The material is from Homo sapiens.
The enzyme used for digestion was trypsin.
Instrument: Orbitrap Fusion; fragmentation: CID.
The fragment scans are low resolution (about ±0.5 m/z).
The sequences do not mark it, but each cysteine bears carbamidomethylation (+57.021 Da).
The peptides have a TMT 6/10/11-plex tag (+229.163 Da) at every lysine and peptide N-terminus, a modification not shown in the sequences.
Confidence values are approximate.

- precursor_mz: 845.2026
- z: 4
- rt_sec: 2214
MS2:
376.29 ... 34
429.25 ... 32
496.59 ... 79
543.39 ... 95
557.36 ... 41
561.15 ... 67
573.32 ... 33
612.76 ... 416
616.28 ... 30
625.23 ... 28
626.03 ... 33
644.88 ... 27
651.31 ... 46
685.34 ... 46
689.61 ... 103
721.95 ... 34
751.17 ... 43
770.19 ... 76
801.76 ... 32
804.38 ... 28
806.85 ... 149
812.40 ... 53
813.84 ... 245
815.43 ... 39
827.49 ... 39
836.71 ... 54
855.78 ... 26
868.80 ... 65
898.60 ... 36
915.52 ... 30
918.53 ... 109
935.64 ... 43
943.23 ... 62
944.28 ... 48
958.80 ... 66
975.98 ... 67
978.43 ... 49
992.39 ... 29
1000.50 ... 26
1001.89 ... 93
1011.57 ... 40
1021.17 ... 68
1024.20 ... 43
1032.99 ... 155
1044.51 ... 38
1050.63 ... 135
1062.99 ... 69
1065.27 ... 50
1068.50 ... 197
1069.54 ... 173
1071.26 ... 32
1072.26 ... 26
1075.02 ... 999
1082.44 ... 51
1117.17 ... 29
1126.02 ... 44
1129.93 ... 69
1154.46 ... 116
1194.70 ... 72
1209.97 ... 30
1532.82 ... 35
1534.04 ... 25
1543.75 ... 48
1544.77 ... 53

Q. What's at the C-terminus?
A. K (lysine).

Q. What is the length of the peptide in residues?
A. 21 residues in total.

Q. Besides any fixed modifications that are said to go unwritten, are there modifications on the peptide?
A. None to report.

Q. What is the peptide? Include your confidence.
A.
1. AQQQEEQGSVNDVKEEEKEEK - very strong

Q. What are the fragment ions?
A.
376.29: y1
918.53: y9 2+
1032.99: y11 2+
1154.46: y14 2+
429.25: b2
557.36: b3
685.34: b4
1543.75: b12
1000.50: b14 2+
1065.27: b15 2+
1001.89: b20 3+
806.85: y15-H2O 3+ or y15-NH3 3+
1544.77: b12 13C